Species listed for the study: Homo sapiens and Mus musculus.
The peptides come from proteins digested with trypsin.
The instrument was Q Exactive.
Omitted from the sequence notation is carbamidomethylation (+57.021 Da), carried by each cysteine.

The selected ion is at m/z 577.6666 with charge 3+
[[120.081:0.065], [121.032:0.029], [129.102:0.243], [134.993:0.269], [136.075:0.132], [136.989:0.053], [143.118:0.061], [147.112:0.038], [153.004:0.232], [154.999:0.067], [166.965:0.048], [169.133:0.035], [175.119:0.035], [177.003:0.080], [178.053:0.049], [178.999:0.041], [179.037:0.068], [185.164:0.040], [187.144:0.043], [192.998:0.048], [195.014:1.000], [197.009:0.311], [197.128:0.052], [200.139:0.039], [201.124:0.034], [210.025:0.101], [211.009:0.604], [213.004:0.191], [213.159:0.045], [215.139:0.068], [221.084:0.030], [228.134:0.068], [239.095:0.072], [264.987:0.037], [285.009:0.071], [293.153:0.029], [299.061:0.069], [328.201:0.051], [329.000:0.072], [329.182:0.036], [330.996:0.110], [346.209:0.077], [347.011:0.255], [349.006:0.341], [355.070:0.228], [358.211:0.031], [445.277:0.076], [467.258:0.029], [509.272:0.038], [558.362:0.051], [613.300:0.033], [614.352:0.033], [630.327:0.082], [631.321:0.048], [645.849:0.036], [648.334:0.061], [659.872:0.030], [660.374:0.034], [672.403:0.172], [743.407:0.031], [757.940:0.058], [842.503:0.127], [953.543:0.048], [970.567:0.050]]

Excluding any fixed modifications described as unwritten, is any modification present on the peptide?
The answer is no.

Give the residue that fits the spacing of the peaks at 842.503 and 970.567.
They sit 128.064 apart, and that matches glutamine (Q) (residue mass 128.059).

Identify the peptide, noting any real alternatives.
EIKNYIQGINLVQAK (confident)

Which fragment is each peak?
129.102 [y1-H2O] | 672.403 [y6] | 136.075 [immonium Y] | 842.503 [y8] | 630.327 [b5-H2O] | 346.209 [y3] | 445.277 [y4] | 215.139 [a2] | 648.334 [b5] | 558.362 [y5] | 328.201 [y3-H2O] | 970.567 [y9] | 953.543 [y9-NH3] | 200.139 [y2-H2O] | 147.112 [y1] | 329.182 [y3-NH3] | 201.124 [y2-NH3] | 743.407 [b6-H2O] | 467.258 [b4-H2O]

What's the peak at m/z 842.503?
It is y8 at m/z 842.503: the last 8 residues (GINLVQAK), charge 1+.

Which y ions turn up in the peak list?
y1, y3, y4, y5, y6, y8 and y9.

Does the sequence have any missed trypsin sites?
The number of missed sites is 1: after K3.